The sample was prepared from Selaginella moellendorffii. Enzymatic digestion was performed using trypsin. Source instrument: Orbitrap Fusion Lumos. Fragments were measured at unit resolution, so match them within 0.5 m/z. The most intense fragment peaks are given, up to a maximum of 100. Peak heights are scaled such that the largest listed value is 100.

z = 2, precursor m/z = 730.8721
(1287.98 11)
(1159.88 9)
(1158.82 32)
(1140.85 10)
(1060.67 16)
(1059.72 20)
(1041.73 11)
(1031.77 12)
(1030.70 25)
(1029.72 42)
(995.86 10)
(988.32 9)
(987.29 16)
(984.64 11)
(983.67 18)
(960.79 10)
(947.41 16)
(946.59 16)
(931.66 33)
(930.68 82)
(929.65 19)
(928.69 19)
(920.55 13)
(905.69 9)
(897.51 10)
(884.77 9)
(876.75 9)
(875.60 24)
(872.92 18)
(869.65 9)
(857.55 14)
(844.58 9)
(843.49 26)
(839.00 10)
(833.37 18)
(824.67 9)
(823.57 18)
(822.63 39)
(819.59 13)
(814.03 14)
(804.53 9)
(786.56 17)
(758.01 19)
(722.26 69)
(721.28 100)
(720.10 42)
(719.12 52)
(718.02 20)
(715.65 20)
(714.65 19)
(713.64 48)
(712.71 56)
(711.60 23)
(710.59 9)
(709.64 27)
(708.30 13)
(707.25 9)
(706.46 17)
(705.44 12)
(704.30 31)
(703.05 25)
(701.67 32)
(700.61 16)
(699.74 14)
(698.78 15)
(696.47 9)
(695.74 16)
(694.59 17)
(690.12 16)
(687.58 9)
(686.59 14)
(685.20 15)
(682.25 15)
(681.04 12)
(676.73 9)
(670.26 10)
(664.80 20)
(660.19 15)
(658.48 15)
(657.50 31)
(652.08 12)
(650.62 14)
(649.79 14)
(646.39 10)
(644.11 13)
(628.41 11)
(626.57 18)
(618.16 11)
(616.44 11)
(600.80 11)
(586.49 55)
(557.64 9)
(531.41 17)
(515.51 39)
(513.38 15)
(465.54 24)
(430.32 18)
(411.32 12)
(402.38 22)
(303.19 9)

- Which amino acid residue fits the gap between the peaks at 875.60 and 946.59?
  The gap comes to 70.99. The residue that fits is alanine (A), residue mass 71.04.

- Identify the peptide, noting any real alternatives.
  ASGSEVSDAAALVQR [99%]

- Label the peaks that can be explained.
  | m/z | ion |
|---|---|
| 303.19 | b4+ or y2+ |
| 402.38 | y3+ |
| 513.38 | b6-H2O+ |
| 515.51 | y4+ |
| 531.41 | b6+ |
| 586.49 | y5+ |
| 657.50 | y6+ |
| 658.48 | y6+ isotope |
| 711.60 | y7-NH3+ |
| 804.53 | b9+ |
| 857.55 | b10-H2O+ |
| 875.60 | b10+ |
| 876.75 | b10+ isotope |
| 930.68 | y9+ |
| 931.66 | y9+ isotope |
| 946.59 | b11+ |
| 1029.72 | y10+ |
| 1030.70 | y10+ isotope |
| 1059.72 | b12+ |
| 1060.67 | b12+ isotope |
| 1158.82 | y11+ |
| 1159.88 | y11+ isotope |